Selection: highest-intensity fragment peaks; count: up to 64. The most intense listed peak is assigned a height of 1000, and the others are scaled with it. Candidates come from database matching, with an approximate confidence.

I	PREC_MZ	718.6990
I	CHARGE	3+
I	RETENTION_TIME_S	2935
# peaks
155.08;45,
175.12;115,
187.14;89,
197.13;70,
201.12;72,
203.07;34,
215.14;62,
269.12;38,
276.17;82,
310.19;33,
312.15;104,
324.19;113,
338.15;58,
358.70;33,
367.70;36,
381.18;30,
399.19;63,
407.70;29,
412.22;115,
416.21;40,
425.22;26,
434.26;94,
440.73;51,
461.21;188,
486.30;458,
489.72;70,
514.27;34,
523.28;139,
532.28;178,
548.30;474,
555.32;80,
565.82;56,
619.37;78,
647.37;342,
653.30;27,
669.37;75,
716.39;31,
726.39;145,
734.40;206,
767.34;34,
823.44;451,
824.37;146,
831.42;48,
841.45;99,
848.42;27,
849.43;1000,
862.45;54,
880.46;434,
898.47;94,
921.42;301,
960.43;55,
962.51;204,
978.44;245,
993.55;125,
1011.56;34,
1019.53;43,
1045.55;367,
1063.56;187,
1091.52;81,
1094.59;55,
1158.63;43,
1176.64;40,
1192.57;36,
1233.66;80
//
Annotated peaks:
mz,ion
175.12,y_1
276.17,y_2
486.30,y_4
653.30,y_5
767.34,y_6
824.37,y_7
921.42,y_8
461.21,y_8 2+
978.44,y_9
489.72,y_9 2+
1091.52,y_10
1192.57,y_11
434.26,b_1
548.30,b_2
647.37,b_3
734.40,b_4
849.43,b_5
962.51,b_6
1063.56,b_7
1176.64,b_8
1233.66,b_9
555.32,y_5-H3PO4
669.37,y_6-H3PO4
726.39,y_7-H3PO4
823.44,y_8-H3PO4
412.22,y_8-H3PO4 2+
880.46,y_9-H3PO4
960.43,y_9-H2O
440.73,y_9-H3PO4 2+
993.55,y_10-H3PO4
1094.59,y_11-H3PO4
716.39,b_4-H2O
831.42,b_5-H2O
1045.55,b_7-H2O
1158.63,b_8-H2O
619.37,a_3
155.08,GP internal
187.14,LT-CO internal
197.13,LT-H2O internal
203.07,SD internal
215.14,LT internal
269.12,PGN internal
Call: (+304.21)-ENVSDLTLGPGNS(+79.97)PITR - firm, 99%
Chemical formula: C82[13C]7H150N23[15N]2O34P; Calculated monoisotopic mass: 2153.0690 Da; Precursor mass error: +2.9 ppm; Explained intensity: 83%; Cleavages seen: 15 of 16; Protein: AMMECR1-like protein (AMMECR1L, Q6DCA0); Residues: 62-78; Measured neutral mass: 2153.075 Da

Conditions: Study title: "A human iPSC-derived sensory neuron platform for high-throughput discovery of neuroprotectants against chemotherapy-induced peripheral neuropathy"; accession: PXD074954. Sample species: Homo sapiens. Recorded for this sample: run type: fraction series; extract: Fe-NTA phosphopeptide enrichment; fraction: 23. Digest: trypsin. For these measurements the instrument was Orbitrap Ascend and fragmentation was done by HCD.